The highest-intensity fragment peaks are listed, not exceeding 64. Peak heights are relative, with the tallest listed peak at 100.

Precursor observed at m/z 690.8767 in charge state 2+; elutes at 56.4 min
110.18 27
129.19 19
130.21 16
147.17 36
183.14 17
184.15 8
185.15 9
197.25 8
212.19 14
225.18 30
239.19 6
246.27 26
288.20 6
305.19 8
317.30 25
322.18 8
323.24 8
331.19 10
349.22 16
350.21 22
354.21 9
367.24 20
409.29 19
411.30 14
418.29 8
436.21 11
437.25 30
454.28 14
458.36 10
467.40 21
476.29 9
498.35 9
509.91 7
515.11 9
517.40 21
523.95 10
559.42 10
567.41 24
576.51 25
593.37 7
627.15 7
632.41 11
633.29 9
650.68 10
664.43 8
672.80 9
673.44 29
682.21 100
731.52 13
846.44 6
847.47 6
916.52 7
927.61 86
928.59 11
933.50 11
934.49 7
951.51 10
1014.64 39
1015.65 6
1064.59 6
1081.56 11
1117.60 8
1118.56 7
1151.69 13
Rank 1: QTHSPVVDSIAVK - 99%
Modified residues: none; Monoisotopic mass: 1379.7409 Da; Cleavages seen: 10 of 12; Measured neutral mass: 1379.739 Da; Peptide ends: one end was not made by the enzyme; Stretches of unproven order: P5-V6, V7-D8
Ions assigned:
mz,ion
110.18,immonium H
129.19,y1-H2O
147.17,y1
212.19,b2-H2O
246.27,y2
317.30,y3
349.22,b3-H2O
350.21,b3-NH3
367.24,b3
436.21,b4-H2O
437.25,b4-NH3
454.28,b4
476.29,b9++
517.40,y5
576.51,y11++
627.15,y12++
632.41,y6 or b6-H2O
682.21,precursor-H2O++
731.52,y7
846.44,b8-H2O
927.61,y9
928.59,y9 13C
933.50,b9-H2O
951.51,b9
1014.64,y10
1015.65,y10 13C
1064.59,b10
1117.60,b11-H2O
1151.69,y11

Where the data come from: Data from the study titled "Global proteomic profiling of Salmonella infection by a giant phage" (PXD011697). Sample origin: Salmonella phage SPN3US. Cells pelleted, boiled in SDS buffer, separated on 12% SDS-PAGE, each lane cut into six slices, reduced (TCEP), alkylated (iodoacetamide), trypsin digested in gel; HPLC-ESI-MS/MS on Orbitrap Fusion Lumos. Experimental condition: material: cells; medium: M9CA medium with glucose. Digestion: trypsin. The instrument used was Orbitrap Fusion Lumos. MS2 resolution: low (0.5 m/z tolerance).